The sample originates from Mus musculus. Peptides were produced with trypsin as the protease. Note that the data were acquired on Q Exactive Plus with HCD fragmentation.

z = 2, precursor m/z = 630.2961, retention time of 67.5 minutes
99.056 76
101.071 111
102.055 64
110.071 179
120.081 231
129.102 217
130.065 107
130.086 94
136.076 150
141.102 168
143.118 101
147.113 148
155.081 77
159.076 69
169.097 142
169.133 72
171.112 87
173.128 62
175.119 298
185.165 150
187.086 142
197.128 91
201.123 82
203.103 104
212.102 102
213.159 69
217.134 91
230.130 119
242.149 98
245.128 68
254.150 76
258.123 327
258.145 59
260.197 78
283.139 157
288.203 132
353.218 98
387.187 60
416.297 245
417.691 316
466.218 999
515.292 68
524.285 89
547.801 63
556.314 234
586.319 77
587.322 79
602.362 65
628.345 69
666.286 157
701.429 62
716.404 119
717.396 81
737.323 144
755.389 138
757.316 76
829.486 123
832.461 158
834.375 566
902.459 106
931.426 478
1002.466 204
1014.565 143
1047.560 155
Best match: AWAPPASSMADR
Confidence in the match: 99%
Formula: C54H82N16O17S
Theoretical neutral mass: 1258.5765 Da
Error: +0.9 ppm
Share of listed intensity explained: 38%
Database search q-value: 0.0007
From protein: Synaptopodin (Synpo, Q8CC35)
Organism: Mus musculus
Measured neutral mass: 1258.578 Da
Residues whose order the peaks leave open: A1-W2, S7-D11
Peak identities: 175.12 y1, 230.13 a2, 258.12 b2, 417.69 y8^2, 466.22 y9^2, 666.29 y6, 737.32 y7, 834.38 y8, 931.43 y9, 1002.47 y10
Likely co-fragmented peptide: FPGQLNADLRK (2+), giving 147.11 y1, 245.13 b2, 416.30 y3, 602.36 y5, 716.40 y6, 829.49 y7, 1014.57 y9